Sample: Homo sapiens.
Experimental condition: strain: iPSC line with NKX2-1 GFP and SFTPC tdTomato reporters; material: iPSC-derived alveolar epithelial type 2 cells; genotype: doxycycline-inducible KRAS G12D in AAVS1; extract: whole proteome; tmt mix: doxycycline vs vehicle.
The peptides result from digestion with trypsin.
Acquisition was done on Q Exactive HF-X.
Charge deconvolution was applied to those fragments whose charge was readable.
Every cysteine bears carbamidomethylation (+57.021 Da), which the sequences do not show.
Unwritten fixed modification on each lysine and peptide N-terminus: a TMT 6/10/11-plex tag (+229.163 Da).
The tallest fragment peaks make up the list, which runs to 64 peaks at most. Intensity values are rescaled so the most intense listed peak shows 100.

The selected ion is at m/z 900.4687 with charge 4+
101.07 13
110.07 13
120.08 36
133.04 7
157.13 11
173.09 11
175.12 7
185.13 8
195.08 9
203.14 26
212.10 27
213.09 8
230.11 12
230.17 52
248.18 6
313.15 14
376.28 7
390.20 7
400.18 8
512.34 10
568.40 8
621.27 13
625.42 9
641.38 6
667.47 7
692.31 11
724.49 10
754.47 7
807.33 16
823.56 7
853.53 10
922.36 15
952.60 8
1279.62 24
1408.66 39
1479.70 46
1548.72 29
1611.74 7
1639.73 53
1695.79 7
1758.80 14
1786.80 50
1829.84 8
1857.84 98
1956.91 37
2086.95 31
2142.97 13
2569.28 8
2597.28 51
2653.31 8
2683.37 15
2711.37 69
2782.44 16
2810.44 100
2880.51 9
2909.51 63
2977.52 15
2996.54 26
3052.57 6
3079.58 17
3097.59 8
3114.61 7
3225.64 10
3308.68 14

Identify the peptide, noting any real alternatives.
1. CCAADDKEACFAVEGPKLVVSTQTALA | very high

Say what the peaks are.
imm(Q) = 101.07 | imm(F) = 120.08 | imm(C(cam)) = 133.04 | int(TA) = 173.09 | y(2)-H2O = 185.13 | y(2) = 203.14 | int(TQ-H2O) = 212.10 | int(TQ) = 230.11 | cleaved tag = 230.17 | b(1) = 390.20 | int(GPK) = 512.34 | int(PKL) = 568.40 | b(3) = 621.27 | int(GPKL) = 625.42 | int(EGPK) = 641.38 | int(PKLV) = 667.47 | b(4) = 692.31 | b(5) = 807.33 | b(6) = 922.36 | b(7) = 1279.62 | b(8) = 1408.66 | b(9) = 1479.70 | a(10) = 1611.74 | b(10) = 1639.73 | a(11) = 1758.80 | b(11) = 1786.80 | a(12) = 1829.84 | b(12) = 1857.84 | b(13) = 1956.91 | b(15) = 2142.97 | a(17) = 2569.28 | b(17) = 2597.28 | b(21)-H2O = 2977.52 | b(22)-NH3 = 3079.58 | b(24)-NH3 = 3308.68